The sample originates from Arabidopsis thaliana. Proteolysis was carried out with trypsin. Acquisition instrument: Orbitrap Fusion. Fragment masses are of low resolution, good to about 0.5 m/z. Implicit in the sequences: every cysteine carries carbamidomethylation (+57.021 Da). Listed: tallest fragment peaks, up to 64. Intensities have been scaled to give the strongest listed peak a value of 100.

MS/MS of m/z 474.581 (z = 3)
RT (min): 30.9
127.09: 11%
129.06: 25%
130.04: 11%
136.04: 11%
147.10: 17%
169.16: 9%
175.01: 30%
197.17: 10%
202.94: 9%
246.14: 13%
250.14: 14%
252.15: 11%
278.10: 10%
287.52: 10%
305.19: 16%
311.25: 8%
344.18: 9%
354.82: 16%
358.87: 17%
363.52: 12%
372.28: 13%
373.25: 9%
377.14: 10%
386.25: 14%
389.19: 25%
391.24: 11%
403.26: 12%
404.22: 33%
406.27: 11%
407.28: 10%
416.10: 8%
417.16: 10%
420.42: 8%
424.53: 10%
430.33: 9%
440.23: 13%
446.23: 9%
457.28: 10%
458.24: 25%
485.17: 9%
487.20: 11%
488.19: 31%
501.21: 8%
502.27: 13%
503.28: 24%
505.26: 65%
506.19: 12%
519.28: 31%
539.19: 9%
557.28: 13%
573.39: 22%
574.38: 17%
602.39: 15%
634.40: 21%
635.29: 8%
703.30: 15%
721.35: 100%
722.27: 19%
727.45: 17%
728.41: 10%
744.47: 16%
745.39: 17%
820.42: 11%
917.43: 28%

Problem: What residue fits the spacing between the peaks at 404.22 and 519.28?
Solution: The two peaks differ by 115.06; this matches aspartate (D), residue mass 115.03.

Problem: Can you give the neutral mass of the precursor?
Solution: Result 1420.721 Da; calc: (m/z − 1.00728) × 3.

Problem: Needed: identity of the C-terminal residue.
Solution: Lysine, K.

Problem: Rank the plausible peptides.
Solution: NYKVPVSDDGTVK
Confidence: 0.99

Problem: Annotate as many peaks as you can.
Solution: 129.06: y1-H2O, 136.04: immonium Y, 147.10: y1, 246.14: y2, 250.14: a2, 278.10: b2, 389.19: b3-NH3, 404.22: y4, 406.27: b3, 488.19: b4-NH3, 502.27: y5-NH3, 505.26: b4, 506.19: b4 isotope, 519.28: y5, 602.39: b5, 721.35: y7, 722.27: y7 isotope, 820.42: y8, 917.43: y9

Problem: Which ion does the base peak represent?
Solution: The annotation at m/z 721.35 is y7, which stands for the last 7 residues (SDDGTVK), charge 1+.